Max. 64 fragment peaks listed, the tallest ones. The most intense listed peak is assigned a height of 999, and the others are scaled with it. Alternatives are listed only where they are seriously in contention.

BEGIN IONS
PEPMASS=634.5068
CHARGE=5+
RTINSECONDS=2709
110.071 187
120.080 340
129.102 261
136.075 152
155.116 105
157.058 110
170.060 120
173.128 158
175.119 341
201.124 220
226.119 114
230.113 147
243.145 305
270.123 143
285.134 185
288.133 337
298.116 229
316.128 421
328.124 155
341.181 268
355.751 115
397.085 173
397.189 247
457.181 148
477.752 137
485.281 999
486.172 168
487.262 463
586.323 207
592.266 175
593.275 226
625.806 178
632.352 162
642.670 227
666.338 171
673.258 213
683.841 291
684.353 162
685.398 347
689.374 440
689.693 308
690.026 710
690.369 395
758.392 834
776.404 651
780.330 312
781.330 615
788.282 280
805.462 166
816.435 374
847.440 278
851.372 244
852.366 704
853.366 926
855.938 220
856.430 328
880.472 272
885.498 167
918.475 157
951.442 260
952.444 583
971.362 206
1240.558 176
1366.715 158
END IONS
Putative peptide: HFDGSEDNSLAATLSEKPSQTHMVVPSQR, probability 0.90
Theoretical neutral mass: 3167.4942 Da; Bond coverage: 12 of 28; Source protein: Trifunctional UDP-glucose 4,6-dehydratase/UDP-4-keto-6-deoxy-D-glucose 3,5-epimerase/UDP-4-keto-L-rhamnose-reductase RHM1 (RHM1, Q9SYM5); Protein's organism: Arabidopsis thaliana; Observed mass: 3167.498 Da; Order not fixed by the main ion series: H1-F2, D3-G4, S5-E6, N8-L10, A11-L14, S15-K17, P18-H22, P26-Q28
Identified fragments: Imm-H at 110.071, Imm-F at 120.080, y1 at 175.119, b2 at 285.134, b6-H2O^2+ at 328.124, b4 at 457.181, b9-H2O^2+ at 486.172, y4 at 487.262, y5 at 586.323, b6 at 673.258, y12^2+ at 683.841, y6 at 685.398, y19^3+ at 689.693, y19^3+ iso1 at 690.026, b7 at 788.282, y7 at 816.435, y15^2+ at 855.938

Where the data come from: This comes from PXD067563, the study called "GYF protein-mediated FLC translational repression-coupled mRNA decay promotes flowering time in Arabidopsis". Species sampled: Arabidopsis thaliana. The digesting enzyme was trypsin. How were the spectra acquired? On Orbitrap Eclipse, using HCD.